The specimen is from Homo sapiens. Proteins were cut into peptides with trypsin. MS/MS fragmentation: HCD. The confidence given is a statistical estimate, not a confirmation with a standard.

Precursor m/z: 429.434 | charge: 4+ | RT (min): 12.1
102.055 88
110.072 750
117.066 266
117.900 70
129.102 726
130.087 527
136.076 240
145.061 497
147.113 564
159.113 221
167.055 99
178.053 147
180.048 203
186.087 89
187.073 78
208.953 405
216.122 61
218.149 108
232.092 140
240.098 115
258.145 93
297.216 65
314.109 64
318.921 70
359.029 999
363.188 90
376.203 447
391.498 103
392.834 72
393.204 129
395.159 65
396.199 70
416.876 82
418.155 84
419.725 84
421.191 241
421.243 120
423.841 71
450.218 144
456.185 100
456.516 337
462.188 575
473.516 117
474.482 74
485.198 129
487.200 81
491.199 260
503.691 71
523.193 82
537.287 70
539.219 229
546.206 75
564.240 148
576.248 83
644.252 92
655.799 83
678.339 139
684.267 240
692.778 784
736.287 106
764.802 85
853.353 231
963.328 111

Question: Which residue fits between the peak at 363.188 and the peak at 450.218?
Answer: Gap of 87.030 observed, consistent with residue mass 87.032 for serine (S).

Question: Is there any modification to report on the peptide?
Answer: Yes, namely carbamidomethylation on C6.

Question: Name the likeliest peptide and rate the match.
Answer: VSGSPC(cam)HHSDSNSSEK
Confidence in the match: near certain, 99%

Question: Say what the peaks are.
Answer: 102.055 imm E, 110.072 imm H, 117.066 internal SG-CO, 129.102 y1-H2O, 130.087 y1-NH3, 145.061 internal SG, 147.113 y1, 159.113 a2, 232.092 internal SGS, 258.145 y2-H2O, 363.188 y3, 418.155 internal NSSE, 450.218 y4, 462.188 y12^3, 487.200 y9-NH3^2, 491.199 y13^3, 539.219 y15^3, 564.240 y10^2, 644.252 y11^2, 684.267 y12-NH3^2, 692.778 y12^2, 736.287 y13^2, 764.802 y14^2, 853.353 y8